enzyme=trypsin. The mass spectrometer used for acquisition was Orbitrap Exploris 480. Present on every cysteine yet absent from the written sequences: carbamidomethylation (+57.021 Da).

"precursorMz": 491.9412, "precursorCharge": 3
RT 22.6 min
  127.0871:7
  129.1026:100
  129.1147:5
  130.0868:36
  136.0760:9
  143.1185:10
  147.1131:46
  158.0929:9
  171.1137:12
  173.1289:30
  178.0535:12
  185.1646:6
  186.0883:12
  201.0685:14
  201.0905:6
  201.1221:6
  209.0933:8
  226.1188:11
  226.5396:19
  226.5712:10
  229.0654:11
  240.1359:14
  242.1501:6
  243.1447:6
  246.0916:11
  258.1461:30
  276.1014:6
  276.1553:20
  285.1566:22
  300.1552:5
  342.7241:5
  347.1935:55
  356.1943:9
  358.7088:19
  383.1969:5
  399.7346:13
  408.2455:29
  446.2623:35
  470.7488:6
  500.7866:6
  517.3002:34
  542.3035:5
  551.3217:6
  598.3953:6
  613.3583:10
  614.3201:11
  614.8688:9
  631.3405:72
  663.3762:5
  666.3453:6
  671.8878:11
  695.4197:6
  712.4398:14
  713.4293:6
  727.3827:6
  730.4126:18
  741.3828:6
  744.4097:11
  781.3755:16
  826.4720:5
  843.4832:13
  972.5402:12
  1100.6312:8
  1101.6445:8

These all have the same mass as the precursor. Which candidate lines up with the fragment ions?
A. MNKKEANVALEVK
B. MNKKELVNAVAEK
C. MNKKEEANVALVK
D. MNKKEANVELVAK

Final answer: B, MNKKELVNAVAEK.

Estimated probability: 99%
Annotated peaks: y_1-H2O at 129.1026, y_1-NH3 at 130.0868, int AV-CO at 143.1185, y_1 at 147.1131, int NA-CO at 158.0929, int AV at 171.1137, int NA at 186.0883, b_2-NH3 at 229.0654, int AVA at 242.1501, int NK at 243.1447, b_2 at 246.0916, y_2-H2O at 258.1461, y_2 at 276.1553, int VNA at 285.1566, int VAE at 300.1552, y_3 at 347.1935, int NAVA at 356.1943, y_4 at 446.2623, b_8-NH3²⁺ at 470.7488, y_5 at 517.3002, y_10-NH3²⁺ at 542.3035, y_6-NH3 at 614.3201, y_11²⁺ at 614.8688, y_6 at 631.3405, y_12-NH3²⁺ at 663.3762, y_12²⁺ at 671.8878, b_6-NH3 at 727.3827, y_7 at 730.4126, b_6 at 744.4097, y_8-NH3 at 826.4720, b_7 at 843.4832, y_9 at 972.5402, y_10 at 1100.6312